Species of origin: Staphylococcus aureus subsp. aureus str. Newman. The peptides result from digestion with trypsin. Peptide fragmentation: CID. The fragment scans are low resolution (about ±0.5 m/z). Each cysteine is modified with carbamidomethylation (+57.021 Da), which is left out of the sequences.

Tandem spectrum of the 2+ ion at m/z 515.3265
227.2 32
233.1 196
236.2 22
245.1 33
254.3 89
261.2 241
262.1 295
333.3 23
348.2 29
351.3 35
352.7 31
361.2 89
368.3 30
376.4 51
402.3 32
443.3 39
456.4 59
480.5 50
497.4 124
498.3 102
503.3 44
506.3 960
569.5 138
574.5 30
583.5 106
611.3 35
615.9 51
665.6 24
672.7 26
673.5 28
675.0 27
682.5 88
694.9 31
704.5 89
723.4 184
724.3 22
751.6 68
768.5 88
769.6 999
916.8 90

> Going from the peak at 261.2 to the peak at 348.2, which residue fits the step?
Taking the difference yields 87.0, in agreement with serine (S), residue mass 87.0.

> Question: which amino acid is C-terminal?
Lysine, written K.

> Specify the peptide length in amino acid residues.
9 residues long.

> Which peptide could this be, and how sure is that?
IFSIITLSK[Label:13C(6)15N(2)]
Certainty: 99%

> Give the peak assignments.
a2 233.1
b2 261.2
b3 348.2
b4-H2O 443.3
y4 456.4
parent-H2O²⁺ 506.3
y5 569.5
b5 574.5
y6 682.5
y7-H2O 751.6
y7 769.6
y8 916.8

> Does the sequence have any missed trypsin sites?
No missed sites.

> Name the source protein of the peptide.
Putative cysteine ligase BshC (bshC, A6QG77), residues 104 to 112.

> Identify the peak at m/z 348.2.
m/z 348.2 corresponds to b3, i.e. the first 3 residues (IFS), charge 1+.

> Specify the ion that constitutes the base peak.
Assignment for m/z 769.6: y7, i.e. the last 7 residues (SIITLSK), charge 1+.